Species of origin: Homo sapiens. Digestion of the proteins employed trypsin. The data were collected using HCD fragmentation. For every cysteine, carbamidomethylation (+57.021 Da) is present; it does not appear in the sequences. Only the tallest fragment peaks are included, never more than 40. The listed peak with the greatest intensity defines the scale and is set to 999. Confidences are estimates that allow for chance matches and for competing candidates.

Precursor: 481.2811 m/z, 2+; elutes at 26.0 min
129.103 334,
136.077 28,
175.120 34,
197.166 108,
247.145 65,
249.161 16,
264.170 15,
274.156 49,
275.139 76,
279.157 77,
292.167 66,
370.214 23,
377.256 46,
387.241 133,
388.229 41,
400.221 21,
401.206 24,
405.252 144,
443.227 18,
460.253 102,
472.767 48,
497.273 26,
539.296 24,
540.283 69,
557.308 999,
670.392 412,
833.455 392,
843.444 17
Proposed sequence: KYLPPTSR [confident, 99%]
Mods: none; Precursor mass error: +8.7 ppm; Explained intensity: 81%
Explained peaks:
ion	m/z
y5	557.308
y6	670.392
y7	833.455
b3	405.252
b3-H2O	387.241
y4	460.253
y5++	279.157
b2-NH3	275.139
y5-NH3	540.283
b2	292.167
b2-H2O	274.156
parent-NH3++	472.767
a3	377.256
b3-NH3	388.229
y1	175.120
Y immonium	136.077
y5-H2O	539.296
y4-NH3	443.227
a2	264.170